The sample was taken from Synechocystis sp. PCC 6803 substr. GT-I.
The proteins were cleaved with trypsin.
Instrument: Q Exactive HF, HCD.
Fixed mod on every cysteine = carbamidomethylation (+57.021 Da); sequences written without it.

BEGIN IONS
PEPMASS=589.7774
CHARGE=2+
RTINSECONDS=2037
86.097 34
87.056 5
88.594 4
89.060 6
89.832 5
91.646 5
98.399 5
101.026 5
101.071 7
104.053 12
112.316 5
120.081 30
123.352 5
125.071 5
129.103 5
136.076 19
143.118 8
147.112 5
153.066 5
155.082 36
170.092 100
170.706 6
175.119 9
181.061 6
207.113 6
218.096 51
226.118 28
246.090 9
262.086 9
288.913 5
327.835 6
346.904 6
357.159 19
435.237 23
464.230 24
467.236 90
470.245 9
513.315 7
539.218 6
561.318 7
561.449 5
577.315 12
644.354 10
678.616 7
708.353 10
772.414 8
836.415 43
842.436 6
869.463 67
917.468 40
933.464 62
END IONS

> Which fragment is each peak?
86.097 → imm L/I
87.056 → a1
104.053 → imm M
175.119 → y1
218.096 → a2
226.118 → PGA internal
246.090 → b2
357.159 → MPGA internal
435.237 → y9-CH4SO 2+
464.230 → y4
467.236 → y9 2+
470.245 → PGAMI internal
513.315 → y5-CH4SO
577.315 → y5
644.354 → y6-CH4SO
708.353 → y6
772.414 → y8-CH4SO
836.415 → y8
869.463 → y9-CH4SO
933.464 → y9

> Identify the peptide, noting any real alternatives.
NMPGAMIAM[Oxidation]AR 95%

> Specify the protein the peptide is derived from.
Dihydroxy-acid dehydratase (ilvD, P74689), residues 126 to 136.

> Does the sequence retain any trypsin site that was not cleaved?
No missed sites.